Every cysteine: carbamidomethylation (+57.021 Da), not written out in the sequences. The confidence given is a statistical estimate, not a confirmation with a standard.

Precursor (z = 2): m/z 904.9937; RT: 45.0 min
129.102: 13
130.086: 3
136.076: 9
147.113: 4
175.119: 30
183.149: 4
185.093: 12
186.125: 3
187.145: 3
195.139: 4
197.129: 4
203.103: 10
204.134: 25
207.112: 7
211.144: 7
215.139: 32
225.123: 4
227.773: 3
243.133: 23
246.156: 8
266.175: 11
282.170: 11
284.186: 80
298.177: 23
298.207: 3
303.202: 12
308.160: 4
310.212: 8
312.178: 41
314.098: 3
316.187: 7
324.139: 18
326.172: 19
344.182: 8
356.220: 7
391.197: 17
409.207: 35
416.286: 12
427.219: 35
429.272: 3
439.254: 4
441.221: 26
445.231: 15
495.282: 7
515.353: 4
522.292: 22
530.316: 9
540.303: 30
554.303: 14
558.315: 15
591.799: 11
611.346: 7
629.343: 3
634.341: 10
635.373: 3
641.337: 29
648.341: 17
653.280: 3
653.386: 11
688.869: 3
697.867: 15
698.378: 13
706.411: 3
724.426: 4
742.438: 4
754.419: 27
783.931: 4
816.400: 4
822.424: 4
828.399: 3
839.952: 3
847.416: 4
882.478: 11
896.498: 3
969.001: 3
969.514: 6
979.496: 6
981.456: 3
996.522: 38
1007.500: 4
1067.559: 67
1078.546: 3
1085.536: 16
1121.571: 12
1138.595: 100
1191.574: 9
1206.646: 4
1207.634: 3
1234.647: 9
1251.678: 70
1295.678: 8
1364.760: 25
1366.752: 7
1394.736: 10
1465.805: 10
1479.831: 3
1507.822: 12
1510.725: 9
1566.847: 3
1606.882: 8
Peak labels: 175.119 = y1+, 312.178 = y2+, 441.221 = y3+, 554.303 = y4+, 641.337 = y5+, 754.419 = y6+, 882.478 = y7+, 996.522 = y8+, 1067.559 = y9+, 1138.595 = y10+, 1251.678 = y11+, 1364.760 = y12+, 1465.805 = y13+, 1566.847 = y14+, 783.931 = y14++, 243.133 = b2+, 344.182 = b3+, 445.231 = b4+, 558.315 = b5+, 742.438 = b7+, 979.496 = y8-NH3+, 1121.571 = y10-NH3+, 1234.647 = y11-NH3+, 225.123 = b2-H2O+, 326.172 = b3-H2O+, 427.219 = b4-H2O+, 540.303 = b5-H2O+, 653.386 = b6-H2O+, 724.426 = b7-H2O+, 215.139 = a2+, 316.187 = a3+, 530.316 = a5+, 185.093 = internal TT-H2O, 203.103 = internal TT, 429.272 = internal LTTL
Shortlist:
1. ELTTLLAANQLSIEHR | secure
Modifications: none
Formula: C78H133N23O26
Error: -3.5 ppm
Share of listed intensity explained: 56%
Source protein: Peptidase, S37 family (MXAN_2253, Q1DA49)
Protein's organism: Myxococcus xanthus
Precursor neutral mass: 1807.973 Da
Residues whose order the peaks leave open: E1-L2
Probable second peptide in the scan: FSQPRPDGSLPIVLVGK, charge 2, m/z 905.51; its peaks: 147.113 = y1+, 204.134 = y2+, 303.202 = y3+, 416.286 = y4+, 515.353 = y5+, 828.399 = b7+, 1085.536 = b10+, 1295.678 = b12+, 1394.736 = b13+, 1507.822 = b14+

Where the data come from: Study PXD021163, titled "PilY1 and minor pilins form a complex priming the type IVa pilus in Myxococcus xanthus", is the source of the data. The origin of the sample is Myxococcus xanthus DK 1622. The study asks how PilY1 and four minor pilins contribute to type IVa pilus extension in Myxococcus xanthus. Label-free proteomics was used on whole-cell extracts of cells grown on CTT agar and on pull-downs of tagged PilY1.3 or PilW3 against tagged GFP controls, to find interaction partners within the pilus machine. The sample: strain: DK1622 derivative. Proteins were digested with trypsin. The instrument used was Q Exactive.